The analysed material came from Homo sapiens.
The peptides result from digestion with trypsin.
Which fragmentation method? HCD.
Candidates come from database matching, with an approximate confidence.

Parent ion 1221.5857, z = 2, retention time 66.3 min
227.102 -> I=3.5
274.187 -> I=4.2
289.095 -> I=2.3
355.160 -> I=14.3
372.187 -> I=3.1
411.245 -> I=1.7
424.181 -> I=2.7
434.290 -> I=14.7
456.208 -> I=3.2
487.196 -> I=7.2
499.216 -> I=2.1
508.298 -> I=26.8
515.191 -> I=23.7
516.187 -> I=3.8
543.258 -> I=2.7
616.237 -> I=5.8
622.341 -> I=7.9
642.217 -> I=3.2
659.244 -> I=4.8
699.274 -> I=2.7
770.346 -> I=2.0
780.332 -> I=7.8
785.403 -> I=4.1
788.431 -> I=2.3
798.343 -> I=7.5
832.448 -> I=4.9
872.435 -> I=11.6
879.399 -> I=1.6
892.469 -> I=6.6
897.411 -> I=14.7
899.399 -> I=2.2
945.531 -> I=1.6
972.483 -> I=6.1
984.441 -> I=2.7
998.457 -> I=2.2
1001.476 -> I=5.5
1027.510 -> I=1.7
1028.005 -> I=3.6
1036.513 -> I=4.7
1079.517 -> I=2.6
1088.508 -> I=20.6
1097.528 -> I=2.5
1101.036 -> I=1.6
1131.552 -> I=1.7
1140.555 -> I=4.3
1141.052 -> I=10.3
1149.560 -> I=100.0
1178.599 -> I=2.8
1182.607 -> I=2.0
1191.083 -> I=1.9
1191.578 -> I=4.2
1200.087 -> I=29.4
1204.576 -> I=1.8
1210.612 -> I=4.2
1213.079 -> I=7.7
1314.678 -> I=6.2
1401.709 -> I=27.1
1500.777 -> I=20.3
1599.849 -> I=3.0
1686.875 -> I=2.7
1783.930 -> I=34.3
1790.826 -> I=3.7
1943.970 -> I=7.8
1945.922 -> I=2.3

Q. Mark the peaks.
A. y20++ 1149.560, y16+ 1783.930, y12+ 1401.709, y4+ 508.298, internal PEQC(cam) 515.191, y9+ 1088.508, y13+ 1500.777, internal PEQ 355.160, y7+ 872.435, y20-NH3++ 1141.052, y5+ 622.341, y17+ 1943.970, parent-NH3++ 1213.079, y16++ 892.469, y11+ 1314.678, y17++ 972.483, y8+ 1001.476, b5+ 659.244, y18++ 1036.513, y20-H2O++ 1140.555, y2+ 274.187, y6+ 785.403, y18-NH3++ 1028.005, internal PE 227.102, b5-NH3+ 642.217, y14+ 1599.849, internal PEQC(cam)PS 699.274, y15+ 1686.875, internal QC(cam) 289.095, b4+ 499.216, y18-H2O++ 1027.510, y3+ 411.245, y19++ 1101.036

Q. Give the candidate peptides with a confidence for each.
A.
- (carb)-TPEQC(cam)PSVVSLLSESYNPHVR, confident, 99%

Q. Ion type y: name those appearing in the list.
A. y2, y3, y4, y5, y6, y7, y8, y9, y11, y12, y13, y14, y15, y16, y17, y18, y19 and y20.